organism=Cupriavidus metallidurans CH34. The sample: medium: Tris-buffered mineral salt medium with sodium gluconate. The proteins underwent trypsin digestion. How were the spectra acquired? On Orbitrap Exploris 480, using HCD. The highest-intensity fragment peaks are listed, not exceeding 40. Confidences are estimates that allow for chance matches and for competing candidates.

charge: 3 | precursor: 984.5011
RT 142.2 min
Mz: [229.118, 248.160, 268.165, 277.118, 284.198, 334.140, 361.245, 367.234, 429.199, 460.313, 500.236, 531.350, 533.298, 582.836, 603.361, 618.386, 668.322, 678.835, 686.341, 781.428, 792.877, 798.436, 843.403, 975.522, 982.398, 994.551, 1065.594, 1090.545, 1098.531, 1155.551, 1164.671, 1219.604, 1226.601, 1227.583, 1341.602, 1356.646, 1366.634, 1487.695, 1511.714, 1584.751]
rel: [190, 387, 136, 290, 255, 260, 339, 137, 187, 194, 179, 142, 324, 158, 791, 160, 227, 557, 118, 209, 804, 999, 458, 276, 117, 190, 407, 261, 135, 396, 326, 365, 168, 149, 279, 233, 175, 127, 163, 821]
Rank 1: DLEAAK(+58.01)IPVAVFEGINAGDSDYSAVITK (toss-up)
Fragment matches:
y2 248.160
y3 361.245
y4 460.313
y5 531.350
y6 618.386
y10 1098.531
y11 1155.551
y12 1226.601
b2 229.118
b4 429.199
b5 500.236
b6 686.341
b6-H2O 668.322
int PVA 268.165
int AVI 284.198
int FEG 334.140
int PVAV 367.234